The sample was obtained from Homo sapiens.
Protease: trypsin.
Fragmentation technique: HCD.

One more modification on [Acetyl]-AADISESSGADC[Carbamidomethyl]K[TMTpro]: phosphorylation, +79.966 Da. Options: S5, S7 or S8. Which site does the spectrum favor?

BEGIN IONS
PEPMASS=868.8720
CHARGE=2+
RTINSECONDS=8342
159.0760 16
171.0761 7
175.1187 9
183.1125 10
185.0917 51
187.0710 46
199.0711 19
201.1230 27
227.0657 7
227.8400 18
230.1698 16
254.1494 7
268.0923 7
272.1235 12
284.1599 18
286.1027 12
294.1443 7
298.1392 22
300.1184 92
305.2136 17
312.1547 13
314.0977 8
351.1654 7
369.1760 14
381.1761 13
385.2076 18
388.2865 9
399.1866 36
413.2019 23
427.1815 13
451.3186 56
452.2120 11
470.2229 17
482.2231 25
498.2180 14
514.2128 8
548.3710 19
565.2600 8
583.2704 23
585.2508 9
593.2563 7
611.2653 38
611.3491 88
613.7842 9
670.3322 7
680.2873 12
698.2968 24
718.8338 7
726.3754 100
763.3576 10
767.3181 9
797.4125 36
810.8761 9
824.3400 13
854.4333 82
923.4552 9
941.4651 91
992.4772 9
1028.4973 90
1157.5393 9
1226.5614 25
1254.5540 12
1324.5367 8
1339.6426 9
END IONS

There is a fit between y7 at 1028.4973 and y8 at 1157.5393 and S5, and none between y7 at 1028.4973 and y8 at 1157.5393 and S7. Localization to S5 is in line with y6 at 941.4651, y7 at 1028.4973 and y8 at 1157.5393; localization to S8 is not. The site is S5, that is, [Acetyl]-AADIS[Phospho]ESSGADC[Carbamidomethyl]K[TMTpro].

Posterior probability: 99%
Ion assignments: 159.0760 AD-CO internal, 185.0917 b2, 187.0710 AD internal, 272.1235 a3, 300.1184 b3, 305.2136 intact tag, 385.2076 a4, 413.2019 b4, 451.3186 y1, 482.2231 b5-H3PO4, 611.2653 b6-H3PO4, 611.3491 y2, 613.7842 y9-H3PO4(2+), 670.3322 y10-H3PO4(2+), 698.2968 b7-H3PO4, 726.3754 y3, 763.3576 y12-H3PO4(2+), 797.4125 y4, 854.4333 y5, 923.4552 y6-H2O, 941.4651 y6, 1028.4973 y7, 1157.5393 y8, 1226.5614 y9-H3PO4, 1324.5367 y9, 1339.6426 y10-H3PO4